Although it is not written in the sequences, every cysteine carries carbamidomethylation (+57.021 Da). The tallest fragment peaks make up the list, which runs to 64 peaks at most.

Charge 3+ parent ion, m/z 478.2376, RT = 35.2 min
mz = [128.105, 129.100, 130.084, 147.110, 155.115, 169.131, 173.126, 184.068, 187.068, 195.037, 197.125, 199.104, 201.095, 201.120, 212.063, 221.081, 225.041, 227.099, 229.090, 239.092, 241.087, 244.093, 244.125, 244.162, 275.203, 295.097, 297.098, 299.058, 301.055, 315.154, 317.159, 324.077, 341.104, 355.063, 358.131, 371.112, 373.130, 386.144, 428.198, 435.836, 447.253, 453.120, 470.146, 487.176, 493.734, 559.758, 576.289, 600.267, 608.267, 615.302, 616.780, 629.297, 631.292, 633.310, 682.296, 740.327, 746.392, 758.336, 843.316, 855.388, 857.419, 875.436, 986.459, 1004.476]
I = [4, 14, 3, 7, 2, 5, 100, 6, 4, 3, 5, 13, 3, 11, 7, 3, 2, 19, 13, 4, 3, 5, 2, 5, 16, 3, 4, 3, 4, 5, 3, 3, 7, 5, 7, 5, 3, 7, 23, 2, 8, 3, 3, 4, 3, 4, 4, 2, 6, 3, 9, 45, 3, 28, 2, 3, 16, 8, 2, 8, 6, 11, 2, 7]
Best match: SINNEELGEGDKK
Confidence: 99%
PTMs: none; Elemental formula: C58H97N17O25; Explained intensity: 55%; Residues the ladder does not order: S1-I2, G10-D11
Matched peaks: 173.126 a2 | 633.310 y6 | 275.203 y2 | 746.392 y7 | 129.100 y1-H2O | 229.090 internal-NN | 201.120 b2 | 875.436 y8 | 616.780 y11++ | 447.253 y4 | 1004.476 y9 | 358.131 internal-NNE | 147.110 y1 | 857.419 y8-H2O | 608.267 y11-NH3++ | 576.289 y5 | 187.068 internal-GE | 559.758 y10++ | 615.302 y6-H2O | 130.084 y1-NH3 | 373.130 internal-NEE | 493.734 y9-H2O++ | 317.159 y6++ | 201.095 internal-NN-CO | 986.459 y9-H2O | 244.125 internal-DK

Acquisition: Sample conditions: organism: Nicotiana benthamiana. Enzyme used for proteolysis: trypsin. Acquisition details: instrument Orbitrap Exploris 480, fragmentation HCD.